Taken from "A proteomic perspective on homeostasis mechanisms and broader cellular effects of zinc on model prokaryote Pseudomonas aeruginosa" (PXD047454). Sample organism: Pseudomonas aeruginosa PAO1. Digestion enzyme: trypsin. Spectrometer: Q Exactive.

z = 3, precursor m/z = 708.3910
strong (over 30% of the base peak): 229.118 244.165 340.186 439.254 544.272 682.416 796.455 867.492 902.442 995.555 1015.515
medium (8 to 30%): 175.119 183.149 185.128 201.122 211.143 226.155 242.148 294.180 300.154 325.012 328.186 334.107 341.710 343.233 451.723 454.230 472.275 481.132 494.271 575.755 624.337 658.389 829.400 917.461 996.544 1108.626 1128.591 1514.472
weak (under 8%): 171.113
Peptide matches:
* VKNQVM(+15.99)EGLLQANPIEVPK: 0.99
Molecular formula: C93H159N25O29S; Share of listed intensity explained: 74%; Backbone bonds with an ion: 9 of 18; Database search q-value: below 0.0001; From protein: Trigger factor (tig, Q9I2U2); Protein positions: 286-304; Observed mass: 2122.151 Da; Stretches of unproven order: V1-G8, P14-I15, P18-K19
Assignments: 171.113 = int. GL | 201.122 = int. EV-CO | 211.143 = b2-NH3 | 226.155 = y2-H2O | 229.118 = int. EV | 242.148 = int. LQ | 244.165 = y2 | 300.154 = int. EGL | 334.107 = int. M(+15.99)EG | 340.186 = int. PIE | 341.710 = y6²⁺ | 343.233 = y3 | 439.254 = int. PIEV | 451.723 = b8²⁺ | 454.230 = int. NPIE | 472.275 = y4 | 682.416 = y6 | 796.455 = y7 | 867.492 = y8 | 902.442 = b8 | 995.555 = y9 | 1015.515 = b9 | 1108.626 = y10